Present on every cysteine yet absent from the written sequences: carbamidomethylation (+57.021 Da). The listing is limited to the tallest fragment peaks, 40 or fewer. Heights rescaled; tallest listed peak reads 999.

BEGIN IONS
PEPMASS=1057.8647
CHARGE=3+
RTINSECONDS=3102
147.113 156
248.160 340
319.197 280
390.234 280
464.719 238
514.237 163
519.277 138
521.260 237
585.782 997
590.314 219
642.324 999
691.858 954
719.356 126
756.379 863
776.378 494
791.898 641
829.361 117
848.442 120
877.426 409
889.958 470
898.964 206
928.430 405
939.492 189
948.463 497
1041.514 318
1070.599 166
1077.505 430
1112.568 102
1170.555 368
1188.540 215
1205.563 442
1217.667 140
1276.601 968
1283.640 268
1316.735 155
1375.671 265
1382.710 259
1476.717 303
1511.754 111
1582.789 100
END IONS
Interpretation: RGDNAPM(+15.99)AVIELVEALTVAQEATGEAEAATK
Match probability: 99%
Lower-ranked matches: none in contention
Mods: oxidation on M7
Calculated monoisotopic mass: 3170.5765 Da
Intensity explained: 97%
Bonds covered: 24 of 30
Source protein: Large ribosomal subunit protein bL17 (rplQ, A0A2A2UJ92)
Residues: 104-134
Taxon: Streptomyces albidoflavus
Observed mass: 3170.572 Da
Stretches of unproven order: R1-A5, P6-A8
Labelled peaks: 147.113 is y(1) +K, 248.160 is y(2) +T, 319.197 is y(3) +A, 390.234 is y(4) +A, 519.277 is y(5) +E, 590.314 is y(6) +A, 719.356 is y(7) +E, 776.378 is y(8) +G, 877.426 is y(9) +T, 948.463 is y(10) +A, 1077.505 is y(11) +E, 1205.563 is y(12) +Q, 1276.601 is y(13) +A, 1375.671 is y(14) +V, 1476.717 is y(15) +T, 514.237 is b(5), 829.361 is b(8) +PM(+15.99)A, 928.430 is b(9) +V, 464.719 is b(9)^2, 1041.514 is b(10) +I, 521.260 is b(10)^2, 1170.555 is b(11) +E, 585.782 is b(11)^2, 1283.640 is b(12) +L, 642.324 is b(12)^2, 1382.710 is b(13) +V, 691.858 is b(13)^2, 1511.754 is b(14) +E, 756.379 is b(14)^2, 1582.789 is b(15) +A, 791.898 is b(15)^2, 848.442 is b(16)^2 +L, 898.964 is b(17)^2 +T, 1112.568 is b(21)^2, 1188.540 is y(12)-NH3, 889.958 is b(17)-H2O^2, 939.492 is b(18)-H2O^2

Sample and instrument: Proteolytic enzyme: trypsin. Spectra from Orbitrap Exploris 480, fragmentation method HCD.